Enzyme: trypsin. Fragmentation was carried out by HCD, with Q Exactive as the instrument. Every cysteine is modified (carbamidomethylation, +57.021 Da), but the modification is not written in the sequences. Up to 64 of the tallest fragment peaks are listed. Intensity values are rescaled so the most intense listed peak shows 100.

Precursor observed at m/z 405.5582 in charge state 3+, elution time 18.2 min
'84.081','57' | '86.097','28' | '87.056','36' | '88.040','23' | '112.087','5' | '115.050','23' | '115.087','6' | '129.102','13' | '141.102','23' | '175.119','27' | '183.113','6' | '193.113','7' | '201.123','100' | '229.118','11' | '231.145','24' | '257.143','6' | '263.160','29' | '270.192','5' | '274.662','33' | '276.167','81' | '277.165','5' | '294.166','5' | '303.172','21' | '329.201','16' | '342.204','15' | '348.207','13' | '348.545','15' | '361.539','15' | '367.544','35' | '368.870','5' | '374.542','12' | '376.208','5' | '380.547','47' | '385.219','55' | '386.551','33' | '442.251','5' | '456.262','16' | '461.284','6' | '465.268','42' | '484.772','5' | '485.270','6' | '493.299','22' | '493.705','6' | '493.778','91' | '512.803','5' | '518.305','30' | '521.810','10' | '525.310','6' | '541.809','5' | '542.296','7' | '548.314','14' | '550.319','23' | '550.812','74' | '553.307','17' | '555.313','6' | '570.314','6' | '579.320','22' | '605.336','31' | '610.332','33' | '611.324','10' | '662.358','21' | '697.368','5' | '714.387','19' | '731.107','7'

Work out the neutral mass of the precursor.
The neutral mass is 1213.653 Da, from (m/z − 1.00728) × 3.

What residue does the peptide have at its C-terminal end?
The residue is arginine (R).

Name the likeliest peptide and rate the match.
DLRPAGSK(+114.04)TR
Confidence in the match: secure
Other candidates: none

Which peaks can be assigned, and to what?
86.097 is imm L/I, 88.040 is a1, 112.087 is imm R-NH3, 175.119 is y1, 193.113 is b3(2+), 201.123 is a2, 229.118 is b2, 270.192 is int LR, 276.167 is y2, 294.166 is y4-H2O(2+), 303.172 is y4(2+), 385.219 is b3, 484.772 is y8-H2O(2+), 485.270 is y8-NH3(2+), 493.778 is y8(2+), 518.305 is y3, 541.809 is y9-NH3(2+), 550.319 is y9(2+), 553.307 is b5, 605.336 is y4, 610.332 is b6, 662.358 is y5, 697.368 is b7